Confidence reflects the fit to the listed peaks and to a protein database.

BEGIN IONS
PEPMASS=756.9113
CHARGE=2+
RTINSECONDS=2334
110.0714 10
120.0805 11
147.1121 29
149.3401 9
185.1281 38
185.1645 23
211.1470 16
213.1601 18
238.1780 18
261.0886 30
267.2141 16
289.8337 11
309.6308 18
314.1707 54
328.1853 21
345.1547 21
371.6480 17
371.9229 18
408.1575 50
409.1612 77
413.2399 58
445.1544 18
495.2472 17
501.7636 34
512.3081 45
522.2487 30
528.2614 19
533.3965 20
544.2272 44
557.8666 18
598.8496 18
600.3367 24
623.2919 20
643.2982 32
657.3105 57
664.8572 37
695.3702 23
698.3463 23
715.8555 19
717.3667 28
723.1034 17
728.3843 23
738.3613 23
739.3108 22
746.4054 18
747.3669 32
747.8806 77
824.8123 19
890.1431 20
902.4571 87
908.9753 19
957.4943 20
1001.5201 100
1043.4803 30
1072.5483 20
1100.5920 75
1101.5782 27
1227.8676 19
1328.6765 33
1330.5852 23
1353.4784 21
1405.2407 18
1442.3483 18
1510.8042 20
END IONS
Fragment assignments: y5 at 717.3667, y7 +NA at 902.4571, y8 +V at 1001.5201, y9 +V at 1100.5920, y10++ +V at 600.3367, y11 +E at 1328.6765, y11++ at 664.8572, b2 +AI at 185.1281, b3 +E at 314.1707, b4 +V at 413.2399, b5 +V at 512.3081, internal EVV at 328.1853, Imm-H at 110.0714
Matches:
  AIEVVVNAYEHIR: 0.99
Modifications: none
Chemical formula: C68H109N19O20
Theoretical neutral mass: 1511.8096 Da
Bond coverage: 6 of 12
Neutral mass: 1511.808 Da

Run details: Fragment ions were generated by HCD. Source: synthetic peptides.